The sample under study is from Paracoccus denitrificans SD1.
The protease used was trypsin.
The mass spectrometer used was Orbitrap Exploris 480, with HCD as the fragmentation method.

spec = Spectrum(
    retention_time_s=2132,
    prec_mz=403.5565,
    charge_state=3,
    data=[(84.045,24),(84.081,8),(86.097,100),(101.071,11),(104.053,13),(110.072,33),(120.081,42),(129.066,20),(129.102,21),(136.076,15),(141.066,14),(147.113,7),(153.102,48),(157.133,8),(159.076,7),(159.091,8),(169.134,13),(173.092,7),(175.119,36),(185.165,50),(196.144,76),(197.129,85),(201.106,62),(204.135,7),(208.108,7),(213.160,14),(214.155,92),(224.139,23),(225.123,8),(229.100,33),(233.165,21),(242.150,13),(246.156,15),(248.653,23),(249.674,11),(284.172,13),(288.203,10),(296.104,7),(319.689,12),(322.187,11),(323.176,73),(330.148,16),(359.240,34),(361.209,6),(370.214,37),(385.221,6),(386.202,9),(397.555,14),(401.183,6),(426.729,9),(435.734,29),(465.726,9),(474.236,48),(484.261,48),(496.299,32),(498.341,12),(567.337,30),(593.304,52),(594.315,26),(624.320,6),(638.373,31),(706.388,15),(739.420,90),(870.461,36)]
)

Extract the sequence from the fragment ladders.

The precursor appears at m/z 403.5565 with charge 3+; its neutral mass is 1207.648 Da.

Reading the y ions from the C-terminus, with water plus a proton (19.018) as the start:
y1 175.119: +156.101 = R
y2 246.156: +71.037 = A
y3 359.240: +113.084 = L/I
y4 496.299: +137.059 = H
y5 567.337: +71.038 = A
y6 638.373: +71.036 = A
y7 739.420: +101.047 = T
y8 870.461: +131.041 = M
Final y -> MH+: 338.19 = a gap, not read here

So far the sequence reads <gap 338.19>MTAAHLAR, with masses in place of the unread parts. Read L as L or I.

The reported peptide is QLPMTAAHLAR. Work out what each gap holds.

QLP accounts for the 338.19 gap (calc. 338.195).
Peptide mass: 1207.650 Da (calculated).

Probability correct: 99%
What each peak is: 84.045 is imm Q-NH3 | 86.097 is imm L/I | 101.071 is a1 | 104.053 is imm M | 110.072 is imm H | 173.092 is TA internal | 175.119 is y1 | 201.106 is PM-CO internal | 214.155 is a2 | 224.139 is b2-H2O | 225.123 is b2-NH3 | 229.100 is PM internal | 242.150 is b2 | 246.156 is y2 | 248.653 is y4++ | 284.172 is y5++ | 319.689 is y6++ | 322.187 is AHL internal | 323.176 is y9+++ | 330.148 is PMT internal | 359.240 is y3 | 361.209 is y7-H2O++ | 370.214 is y7++ | 397.555 is precursor-H2O+++ | 401.183 is PMTA internal | 426.729 is y8-H2O++ | 435.734 is y8++ | 484.261 is y9++ | 496.299 is y4 | 567.337 is y5 | 624.320 is b6-H2O | 638.373 is y6 | 739.420 is y7 | 870.461 is y8